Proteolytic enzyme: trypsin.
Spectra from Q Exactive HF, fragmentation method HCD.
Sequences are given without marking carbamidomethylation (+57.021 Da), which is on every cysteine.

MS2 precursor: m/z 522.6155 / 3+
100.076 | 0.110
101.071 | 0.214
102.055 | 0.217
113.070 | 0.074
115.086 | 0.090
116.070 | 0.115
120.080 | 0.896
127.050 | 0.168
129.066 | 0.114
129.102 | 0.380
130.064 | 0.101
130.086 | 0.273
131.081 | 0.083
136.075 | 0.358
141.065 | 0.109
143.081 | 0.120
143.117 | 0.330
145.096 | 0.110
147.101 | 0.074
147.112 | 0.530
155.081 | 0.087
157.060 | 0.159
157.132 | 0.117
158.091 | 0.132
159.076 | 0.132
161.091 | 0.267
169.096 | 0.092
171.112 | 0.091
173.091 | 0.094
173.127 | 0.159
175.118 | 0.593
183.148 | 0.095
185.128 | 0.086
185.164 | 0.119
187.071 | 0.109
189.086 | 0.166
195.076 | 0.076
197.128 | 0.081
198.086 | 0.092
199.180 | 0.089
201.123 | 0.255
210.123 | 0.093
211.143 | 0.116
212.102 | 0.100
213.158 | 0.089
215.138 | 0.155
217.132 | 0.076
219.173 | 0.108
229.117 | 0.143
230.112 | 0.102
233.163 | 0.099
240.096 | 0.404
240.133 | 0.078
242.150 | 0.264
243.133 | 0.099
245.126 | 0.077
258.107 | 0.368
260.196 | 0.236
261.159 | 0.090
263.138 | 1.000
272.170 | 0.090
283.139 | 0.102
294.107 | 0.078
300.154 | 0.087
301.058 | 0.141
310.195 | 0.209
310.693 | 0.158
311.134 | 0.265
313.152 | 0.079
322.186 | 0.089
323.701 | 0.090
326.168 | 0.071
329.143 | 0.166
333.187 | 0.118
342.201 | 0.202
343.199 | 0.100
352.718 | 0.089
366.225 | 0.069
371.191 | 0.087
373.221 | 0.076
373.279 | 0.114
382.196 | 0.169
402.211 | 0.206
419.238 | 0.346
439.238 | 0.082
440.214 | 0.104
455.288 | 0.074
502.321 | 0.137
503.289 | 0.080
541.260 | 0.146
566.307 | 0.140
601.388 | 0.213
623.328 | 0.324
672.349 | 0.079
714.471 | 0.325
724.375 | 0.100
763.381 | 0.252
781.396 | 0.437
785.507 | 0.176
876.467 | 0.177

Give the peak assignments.
175.118 is y1; 322.186 is y2; 419.238 is y3; 210.123 is y3²⁺; 566.307 is y4; 623.328 is y5; 724.375 is y6; 781.396 is y7; 189.086 is b2; 672.349 is b7; 158.091 is y1-NH3; 402.211 is y3-NH3; 763.381 is y7-H2O; 382.196 is y7-H2O²⁺; 876.467 is y8-H2O; 541.260 is b6-H2O; 161.091 is a2; 240.096 is internal EGA-H2O; 242.150 is internal GAL; 258.107 is internal EGA; 300.154 is internal LEG; 371.191 is internal LEGA; 102.055 is E immonium; 120.080 is F immonium

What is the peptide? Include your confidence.
TSLEGALLGTGFPFR - 0.99